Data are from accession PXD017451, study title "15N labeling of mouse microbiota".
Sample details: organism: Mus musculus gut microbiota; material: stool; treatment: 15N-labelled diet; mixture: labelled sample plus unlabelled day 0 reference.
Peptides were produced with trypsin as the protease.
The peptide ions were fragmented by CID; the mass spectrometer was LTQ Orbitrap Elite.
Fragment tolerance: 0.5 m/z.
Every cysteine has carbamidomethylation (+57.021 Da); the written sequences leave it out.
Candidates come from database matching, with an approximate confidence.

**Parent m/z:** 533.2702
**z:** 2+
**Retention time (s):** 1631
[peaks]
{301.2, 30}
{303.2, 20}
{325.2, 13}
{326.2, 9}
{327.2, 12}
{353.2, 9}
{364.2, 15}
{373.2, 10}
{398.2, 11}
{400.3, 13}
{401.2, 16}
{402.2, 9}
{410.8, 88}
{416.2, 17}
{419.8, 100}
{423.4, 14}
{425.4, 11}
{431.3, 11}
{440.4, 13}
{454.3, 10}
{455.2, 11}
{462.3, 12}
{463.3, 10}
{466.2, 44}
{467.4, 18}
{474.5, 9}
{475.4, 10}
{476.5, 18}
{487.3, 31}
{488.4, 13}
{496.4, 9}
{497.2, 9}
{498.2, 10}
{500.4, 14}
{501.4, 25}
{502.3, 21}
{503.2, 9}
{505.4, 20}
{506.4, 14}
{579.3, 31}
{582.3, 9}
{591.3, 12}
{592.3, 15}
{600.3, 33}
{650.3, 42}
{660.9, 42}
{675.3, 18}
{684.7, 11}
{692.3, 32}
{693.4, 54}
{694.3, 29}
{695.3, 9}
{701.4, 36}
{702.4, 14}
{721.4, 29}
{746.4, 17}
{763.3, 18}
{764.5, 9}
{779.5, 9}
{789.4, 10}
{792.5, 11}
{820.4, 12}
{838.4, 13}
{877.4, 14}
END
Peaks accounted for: 303.2 -> y3 | 466.2 -> y4 | 579.3 -> y5 | 650.3 -> y6 | 721.4 -> y7 | 440.4 -> y9^2 | 416.2 -> b5 | 487.3 -> b6 | 600.3 -> b7 | 763.3 -> b8 | 820.4 -> b9 | 327.2 -> b4-18 | 398.2 -> b5-18 | 582.3 -> b7-18 | 467.4 -> y4 M+1 | 488.4 -> b6 M+1 | 764.5 -> b8 M+1
Assignment: DAASAAIYGAR
Confidence in the match: moderate, 75%
Close rivals: DASAAAIYGAR (very low, 15%)
Another sequence also explains some of the peaks.
Neutral mass: 1064.526 Da